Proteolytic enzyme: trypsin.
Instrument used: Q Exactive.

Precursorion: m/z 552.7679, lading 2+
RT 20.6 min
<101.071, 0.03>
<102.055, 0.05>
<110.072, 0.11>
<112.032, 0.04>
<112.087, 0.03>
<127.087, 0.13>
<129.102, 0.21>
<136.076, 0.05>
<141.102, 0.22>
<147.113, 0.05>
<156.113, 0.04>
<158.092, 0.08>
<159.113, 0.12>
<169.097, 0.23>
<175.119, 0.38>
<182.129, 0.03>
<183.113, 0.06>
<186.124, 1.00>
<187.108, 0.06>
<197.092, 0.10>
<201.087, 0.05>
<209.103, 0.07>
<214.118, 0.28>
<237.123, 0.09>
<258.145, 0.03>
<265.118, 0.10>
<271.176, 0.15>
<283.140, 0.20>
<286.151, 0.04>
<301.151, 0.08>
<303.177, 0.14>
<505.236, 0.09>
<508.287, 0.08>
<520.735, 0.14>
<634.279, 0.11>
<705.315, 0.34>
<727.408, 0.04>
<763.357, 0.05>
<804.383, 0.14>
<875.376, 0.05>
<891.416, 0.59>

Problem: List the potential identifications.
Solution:
1. NVSVAESDRQ | almost certain

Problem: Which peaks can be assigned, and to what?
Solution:
101.071  immonium Q
102.055  immonium E
112.087  immonium R-NH3
159.113  internal-VS-CO
169.097  internal-VS-H2O
186.124  a2
187.108  internal-VS
197.092  b2-NH3
201.087  internal-AE
214.118  b2
258.145  internal-SVA
283.140  b3-H2O
286.151  y2-NH3
301.151  b3
303.177  y2
505.236  y4
634.279  y5
705.315  y6
804.383  y7
891.416  y8

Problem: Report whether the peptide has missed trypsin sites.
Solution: Yes; the enzyme missed 1, after R9.

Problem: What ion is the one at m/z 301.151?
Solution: It is b3 at m/z 301.151: the first 3 residues (NVS), charge 1+.